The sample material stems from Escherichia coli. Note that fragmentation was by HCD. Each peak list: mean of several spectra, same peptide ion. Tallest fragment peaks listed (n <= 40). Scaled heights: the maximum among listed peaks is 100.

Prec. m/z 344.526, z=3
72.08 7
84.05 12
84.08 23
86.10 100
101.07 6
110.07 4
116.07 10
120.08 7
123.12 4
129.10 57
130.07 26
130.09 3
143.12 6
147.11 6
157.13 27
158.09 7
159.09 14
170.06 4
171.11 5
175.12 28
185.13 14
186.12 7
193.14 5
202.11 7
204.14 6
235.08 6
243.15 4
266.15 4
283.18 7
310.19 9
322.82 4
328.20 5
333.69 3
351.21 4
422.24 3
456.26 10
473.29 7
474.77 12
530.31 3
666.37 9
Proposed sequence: LASTWQGIR, 0.90
Formula: C46H74N14O13; Matched intensity: 50%; Backbone bonds with an ion: 3 of 8; Protein match: Transaldolase B (talB, P0A870); Residues: 133-141
Fragment annotation:
| m/z | ion |
|---|---|
| 175.12 | y_1 |
| 473.29 | y_4 |
| 185.13 | b_2 |
| 158.09 | y_1-NH3 |
| 328.20 | y_3-NH3 |
| 456.26 | y_4-NH3 |
| 157.13 | a_2 |
| 143.12 | internal GI-CO |
| 171.11 | internal GI |
| 84.05 | imm Q-NH3 |
| 86.10 | imm L/I |
| 101.07 | imm Q |
| 159.09 | imm W |